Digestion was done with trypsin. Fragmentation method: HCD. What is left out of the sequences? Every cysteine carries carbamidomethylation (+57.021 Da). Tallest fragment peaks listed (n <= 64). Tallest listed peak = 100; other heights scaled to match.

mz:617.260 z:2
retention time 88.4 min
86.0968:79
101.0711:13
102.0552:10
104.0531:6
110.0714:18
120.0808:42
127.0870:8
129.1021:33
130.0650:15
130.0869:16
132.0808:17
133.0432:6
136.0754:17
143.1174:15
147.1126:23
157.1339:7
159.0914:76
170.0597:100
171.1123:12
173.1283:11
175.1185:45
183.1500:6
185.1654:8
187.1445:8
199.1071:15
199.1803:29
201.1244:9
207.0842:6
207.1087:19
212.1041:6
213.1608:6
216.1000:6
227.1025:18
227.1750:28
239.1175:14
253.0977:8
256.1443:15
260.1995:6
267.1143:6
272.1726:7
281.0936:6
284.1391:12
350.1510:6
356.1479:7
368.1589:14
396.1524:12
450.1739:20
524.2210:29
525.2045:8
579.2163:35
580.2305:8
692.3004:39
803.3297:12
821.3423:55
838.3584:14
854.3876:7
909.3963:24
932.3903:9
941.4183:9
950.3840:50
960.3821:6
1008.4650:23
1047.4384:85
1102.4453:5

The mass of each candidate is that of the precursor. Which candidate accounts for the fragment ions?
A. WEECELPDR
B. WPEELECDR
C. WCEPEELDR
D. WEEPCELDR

Option: B; peptide: WPEELECDR. Matching b and y ions: 3 for A, 9 for B, 3 for C and 4 for D.

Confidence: secure
Explained peaks:
- Imm-L/I, 86.0968
- Imm-E, 102.0552
- Imm-C(cam), 133.0432
- Imm-W, 159.0914
- y1, 175.1185
- int. PE-CO, 199.1071
- int. PE, 227.1025
- a2, 256.1443
- b2, 284.1391
- y3, 450.1739
- y8++, 524.2210
- y4, 579.2163
- y5, 692.3004
- y6-H2O, 803.3297
- y6, 821.3423
- y7, 950.3840
- y8, 1047.4384